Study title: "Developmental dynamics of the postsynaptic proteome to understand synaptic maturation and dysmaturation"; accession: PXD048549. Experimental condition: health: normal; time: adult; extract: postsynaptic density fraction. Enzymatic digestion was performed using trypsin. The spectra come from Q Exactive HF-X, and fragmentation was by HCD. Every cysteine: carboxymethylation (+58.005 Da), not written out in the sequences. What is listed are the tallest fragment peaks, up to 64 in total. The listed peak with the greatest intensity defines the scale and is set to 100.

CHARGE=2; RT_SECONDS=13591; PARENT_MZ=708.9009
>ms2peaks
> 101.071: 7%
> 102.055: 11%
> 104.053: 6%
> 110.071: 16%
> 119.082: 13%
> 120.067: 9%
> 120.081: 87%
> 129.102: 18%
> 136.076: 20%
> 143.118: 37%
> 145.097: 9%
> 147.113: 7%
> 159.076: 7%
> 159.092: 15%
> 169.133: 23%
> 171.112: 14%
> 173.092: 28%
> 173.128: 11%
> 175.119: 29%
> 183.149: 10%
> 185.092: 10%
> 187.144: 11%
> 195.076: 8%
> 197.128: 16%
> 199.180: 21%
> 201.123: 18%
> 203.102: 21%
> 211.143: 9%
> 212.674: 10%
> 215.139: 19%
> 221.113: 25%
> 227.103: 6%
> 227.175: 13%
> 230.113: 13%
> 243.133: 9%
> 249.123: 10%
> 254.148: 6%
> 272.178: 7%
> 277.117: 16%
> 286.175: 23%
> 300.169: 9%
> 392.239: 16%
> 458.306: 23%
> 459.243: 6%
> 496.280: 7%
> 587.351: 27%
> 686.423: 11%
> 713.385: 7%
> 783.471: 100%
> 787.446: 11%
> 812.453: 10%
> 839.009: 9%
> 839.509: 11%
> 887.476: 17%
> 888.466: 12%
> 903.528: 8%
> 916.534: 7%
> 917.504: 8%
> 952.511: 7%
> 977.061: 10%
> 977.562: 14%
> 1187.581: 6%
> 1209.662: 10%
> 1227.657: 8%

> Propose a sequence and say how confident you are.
{"TALLDAAGVASLLTT": "confident, 99%"}

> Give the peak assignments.
102.055 = y1-H2O, 120.067 = y1, 145.097 = a2, 173.092 = b2, 203.102 = y2-H2O, 221.113 = y2, 286.175 = b3, 496.280 = b5-H2O, 587.351 = y6-H2O, 713.385 = b8, 812.453 = b9, 903.528 = y10, 952.511 = b11-H2O

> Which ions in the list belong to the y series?
y1, y2 and y10.

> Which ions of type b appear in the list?
b2, b3, b8 and b9.

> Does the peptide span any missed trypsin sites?
No.

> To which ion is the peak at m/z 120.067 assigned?
The signal at m/z 120.067 corresponds to y1, namely the last residue (T), charge 1+.